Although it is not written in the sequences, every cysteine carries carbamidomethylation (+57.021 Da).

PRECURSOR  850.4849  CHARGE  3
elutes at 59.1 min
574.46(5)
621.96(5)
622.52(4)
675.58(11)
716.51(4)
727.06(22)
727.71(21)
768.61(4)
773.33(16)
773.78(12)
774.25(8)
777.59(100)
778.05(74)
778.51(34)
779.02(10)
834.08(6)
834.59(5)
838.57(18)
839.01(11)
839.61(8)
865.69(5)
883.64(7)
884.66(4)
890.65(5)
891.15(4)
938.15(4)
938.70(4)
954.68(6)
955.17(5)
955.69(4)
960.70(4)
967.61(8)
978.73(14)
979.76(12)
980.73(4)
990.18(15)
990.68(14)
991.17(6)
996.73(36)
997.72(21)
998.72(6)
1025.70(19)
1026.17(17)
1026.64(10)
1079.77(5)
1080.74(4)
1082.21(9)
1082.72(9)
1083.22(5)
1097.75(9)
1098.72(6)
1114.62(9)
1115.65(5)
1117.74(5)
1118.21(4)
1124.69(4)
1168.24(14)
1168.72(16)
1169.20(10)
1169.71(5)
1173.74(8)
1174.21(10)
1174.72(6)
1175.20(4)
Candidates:
1. LTTALAAQLLTPIKFEYTN[Deamidated]GVVGK - 90%
Modified residues: deamidation on N19; Calculated mass: 2548.4152 Da; Intensity explained: 50%; Backbone bonds with an ion: 16 of 23; Order not fixed by the main ion series: L1-T2, P12-K14, N19-V22, G23-K24
Assignments:
y6 574.46
y7 675.58
y8 838.57
y9 967.61
y10 1114.62
y13^2+ 727.06
y14^2+ 777.59
y15^2+ 834.08
y16^2+ 890.65
y17^2+ 954.68
y18^2+ 990.18
y19^2+ 1025.70
y20^2+ 1082.21
y21^2+ 1117.74
y22^2+ 1168.24
b9 883.64
b10 996.73
b11 1097.75
b17^2+ 938.15
b22^2+ 1173.74
b9-H2O 865.69
b10-H2O 978.73
b11-H2O 1079.77
b9 isotope 884.66
b10 isotope 997.72
b11 isotope 1098.72
y10 isotope 1115.65

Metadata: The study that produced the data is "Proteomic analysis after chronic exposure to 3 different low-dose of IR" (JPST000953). Recorded for this sample: organism: Oryzias latipes; material: whole body. Cleavage enzyme: trypsin. Fragment masses are of low resolution, good to about 0.5 m/z.